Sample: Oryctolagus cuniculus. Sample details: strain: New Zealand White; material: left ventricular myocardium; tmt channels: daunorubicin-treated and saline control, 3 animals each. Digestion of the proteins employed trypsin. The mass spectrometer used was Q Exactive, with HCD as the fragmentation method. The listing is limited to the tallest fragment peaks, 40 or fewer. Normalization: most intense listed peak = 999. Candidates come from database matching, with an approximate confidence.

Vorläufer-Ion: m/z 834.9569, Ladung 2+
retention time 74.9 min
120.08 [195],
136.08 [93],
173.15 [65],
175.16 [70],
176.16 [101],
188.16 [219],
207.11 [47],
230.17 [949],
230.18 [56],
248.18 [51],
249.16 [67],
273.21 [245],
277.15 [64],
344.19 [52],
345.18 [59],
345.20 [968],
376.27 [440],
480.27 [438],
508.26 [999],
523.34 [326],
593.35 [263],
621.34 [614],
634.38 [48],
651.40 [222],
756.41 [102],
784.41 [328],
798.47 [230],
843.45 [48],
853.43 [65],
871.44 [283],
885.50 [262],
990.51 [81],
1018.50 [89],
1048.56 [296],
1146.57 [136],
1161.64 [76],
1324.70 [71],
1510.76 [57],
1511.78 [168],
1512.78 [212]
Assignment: [+229.1629]-DYIYSFQFK[+229.1629], 99%
Chemical formula: C76[13C]8H119N13[15N]2O20
Precursor mass error: +1.7 ppm
Bonds covered: 8 of 8
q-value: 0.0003
Observed mass: 1667.899 Da
Annotated peaks: 508.26 [b2], 345.20 [b1], 230.17 [tag ion], 621.34 [b3], 376.27 [y1], 480.27 [a2], 784.41 [b4], 523.34 [y2], 1048.56 [y6], 871.44 [b5], 593.35 [a3], 885.50 [y5], 798.47 [y4], 651.40 [y3], 120.08 [imm F], 1146.57 [b7], 756.41 [a4], 136.08 [imm Y], 1018.50 [b6], 990.51 [a6], 1161.64 [y7], 1324.70 [y8], 249.16 [int YI-28], 853.43 [b5-18], 277.15 [int YI], 843.45 [a5], 634.38 [y3-17]